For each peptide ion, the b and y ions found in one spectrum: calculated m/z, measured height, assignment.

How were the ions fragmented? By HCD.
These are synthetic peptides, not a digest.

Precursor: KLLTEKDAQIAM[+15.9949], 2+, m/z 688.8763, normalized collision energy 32
166.053 / 899 "y1"; 237.090 / 999 "y2";
242.186 / 130 "b2"; 350.174 / 150 "y3";
355.270 / 230 "b3"; 414.745 / 20 "b7^2";
450.263 / 40 "b8^2"; 456.318 / 80 "b4";
478.233 / 20 "y4"; 514.293 / 90 "b9^2";
549.270 / 20 "y5"; 570.835 / 100 "b10^2";
585.361 / 170 "b5"; 606.353 / 110 "b11^2";
713.456 / 120 "b6"; 792.392 / 60 "y7";
828.483 / 90 "b7"; 921.435 / 60 "y8";
1022.482 / 130 "y9"; 1027.578 / 360 "b9";
1135.566 / 180 "y10"; 1140.662 / 280 "b10";
1211.699 / 130 "b11"; 1248.650 / 40 "y11"

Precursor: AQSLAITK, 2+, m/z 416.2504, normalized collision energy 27
147.113 / 50 "y1"; 200.103 / 370 "b2";
248.160 / 240 "y2"; 287.135 / 40 "b3";
361.245 / 110 "y3"; 380.732 / 30 "y7^2";
432.282 / 150 "y4"; 545.366 / 100 "y5";
632.398 / 999 "y6"; 760.456 / 20 "y7"

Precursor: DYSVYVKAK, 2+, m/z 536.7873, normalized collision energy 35
147.113 / 999 "y1"; 218.150 / 140 "y2";
223.160 / 40 "y4^2"; 279.098 / 270 "b2";
304.692 / 30 "y5^2"; 346.245 / 230 "y3";
366.130 / 140 "b3"; 397.742 / 30 "y7^2";
445.313 / 130 "y4"; 479.274 / 40 "y8^2";
608.377 / 370 "y5"; 707.445 / 90 "y6";
794.477 / 340 "y7"